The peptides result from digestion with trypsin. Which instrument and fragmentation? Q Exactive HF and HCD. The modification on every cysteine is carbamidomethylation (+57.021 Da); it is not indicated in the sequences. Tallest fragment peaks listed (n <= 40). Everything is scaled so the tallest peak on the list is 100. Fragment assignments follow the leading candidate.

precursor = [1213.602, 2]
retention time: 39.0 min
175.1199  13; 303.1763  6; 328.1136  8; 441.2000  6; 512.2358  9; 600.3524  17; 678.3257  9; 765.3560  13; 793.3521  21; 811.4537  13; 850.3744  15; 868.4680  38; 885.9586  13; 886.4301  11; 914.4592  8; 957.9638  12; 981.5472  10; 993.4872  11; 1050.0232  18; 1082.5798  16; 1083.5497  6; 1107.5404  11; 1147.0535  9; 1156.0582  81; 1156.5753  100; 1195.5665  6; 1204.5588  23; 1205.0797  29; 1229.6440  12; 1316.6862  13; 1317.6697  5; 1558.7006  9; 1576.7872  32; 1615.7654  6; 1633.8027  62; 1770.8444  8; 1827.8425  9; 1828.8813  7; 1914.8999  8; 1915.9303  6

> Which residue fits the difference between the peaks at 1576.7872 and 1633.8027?
A residue mass of 57.0215, that of glycine (G), matches the observed gap of 57.0155.

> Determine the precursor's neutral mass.
Subtract 1.00728 from the m/z and multiply the result by 2: 2425.189 Da.

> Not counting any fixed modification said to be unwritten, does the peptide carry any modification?
Negative.

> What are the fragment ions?
175.1199 = y1, 303.1763 = y2, 328.1136 = b3, 441.2000 = b4, 512.2358 = b5, 600.3524 = y5, 765.3560 = a8, 793.3521 = b8, 811.4537 = y7, 850.3744 = b9, 868.4680 = y8, 885.9586 = y16²⁺, 914.4592 = y17²⁺, 957.9638 = y18²⁺, 981.5472 = y9, 993.4872 = y19²⁺, 1050.0232 = y20²⁺, 1082.5798 = y10, 1107.5404 = y21²⁺, 1147.0535 = y22-H2O²⁺, 1156.0582 = y22²⁺, 1205.0797 = parent-NH3²⁺, 1229.6440 = y11, 1316.6862 = y12, 1558.7006 = b15, 1576.7872 = y14, 1615.7654 = b16, 1633.8027 = y15

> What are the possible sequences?
1) DPDLASGHGPYSFTLGPNPTVQR, almost certain

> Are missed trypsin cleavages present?
Count: 0.